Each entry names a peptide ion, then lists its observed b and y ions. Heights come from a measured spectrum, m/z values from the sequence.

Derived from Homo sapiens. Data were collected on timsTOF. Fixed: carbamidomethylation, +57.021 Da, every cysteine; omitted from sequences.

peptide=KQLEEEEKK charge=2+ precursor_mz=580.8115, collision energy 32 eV
275.208	868 = y2
370.245	789 = b3
533.293	539 = y4
662.336	408 = y5
757.373	618 = b6
791.378	447 = y6
886.415	999 = b7
904.462	868 = y7
1014.510	486 = b8
1032.521	683 = y8

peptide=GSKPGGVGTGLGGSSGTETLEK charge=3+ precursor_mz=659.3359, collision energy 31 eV
273.156	554 = b3
389.239	985 = y3
427.230	481 = b5
490.287	467 = y4
513.272	611 = b13++
556.788	999 = b14++
589.799	424 = y12++
619.330	719 = y5
640.341	395 = b8
720.377	589 = y6
741.389	424 = b9
777.399	453 = y7
798.410	668 = b10
852.426	618 = y19++
864.431	582 = y8
911.495	424 = b11
915.447	647 = b21++
951.463	582 = y9
968.516	338 = b12
1008.484	338 = y10
1025.537	72 = b13
1065.506	388 = y11
1112.569	223 = b14

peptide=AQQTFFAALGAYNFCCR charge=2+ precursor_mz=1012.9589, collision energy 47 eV
429.209	411 = b4
495.180	118 = y3
576.278	835 = b5
642.249	799 = y4
756.292	540 = y5
794.383	764 = b7
865.420	564 = b8
919.355	505 = y6
1047.413	917 = y8
1160.498	999 = y9
1231.535	694 = y10
1302.572	129 = y11

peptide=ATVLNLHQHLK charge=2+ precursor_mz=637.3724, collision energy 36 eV
612.372	941 = b6
662.373	999 = y5
877.489	536 = b8
889.500	478 = y7
1002.584	637 = y8

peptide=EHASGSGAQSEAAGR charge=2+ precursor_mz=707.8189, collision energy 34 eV
267.109	567 = b2
303.178	655 = y3
338.146	631 = b3
374.215	895 = y4
425.178	400 = b4
482.199	320 = b5
569.231	543 = b6
590.289	376 = y6
626.253	440 = b7
697.290	559 = b8
718.348	464 = y7
825.349	392 = b9
933.438	440 = y10
990.460	464 = y11
1077.492	839 = y12
1148.529	999 = y13

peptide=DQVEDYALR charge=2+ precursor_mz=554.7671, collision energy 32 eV
359.240	279 = y3
472.204	300 = b4
522.303	794 = y4
637.330	999 = y5
766.373	384 = y6
865.441	479 = y7

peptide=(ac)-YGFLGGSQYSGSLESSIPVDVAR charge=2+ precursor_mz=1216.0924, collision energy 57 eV
246.156	316 = y2
345.224	206 = y3
460.251	360 = y4
559.320	72 = y5
656.373	999 = y6
769.457	31 = y7
856.489	275 = y8
943.521	209 = y9
1072.563	79 = y10
1185.647	299 = y11
1272.679	31 = y12
1416.733	172 = y14
1488.664	31 = b14

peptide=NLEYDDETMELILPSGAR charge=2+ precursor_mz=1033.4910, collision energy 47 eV
357.177	433 = b3
390.210	484 = y4
487.262	810 = y5
520.240	250 = b4
600.346	632 = y6
635.267	387 = b5
713.430	999 = y7
826.515	214 = y8
879.337	224 = b7
955.557	316 = y9
980.384	321 = b8
1086.598	301 = y10
1187.645	382 = y11
1466.635	316 = b12
1579.720	158 = b13

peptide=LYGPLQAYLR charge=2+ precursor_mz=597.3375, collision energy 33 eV
277.155	349 = b2
334.176	254 = b3
431.229	47 = b4
451.266	429 = y3
522.303	641 = y4
650.362	386 = y5
763.446	259 = y6
860.499	269 = y7
917.520	999 = y8
1080.584	231 = y9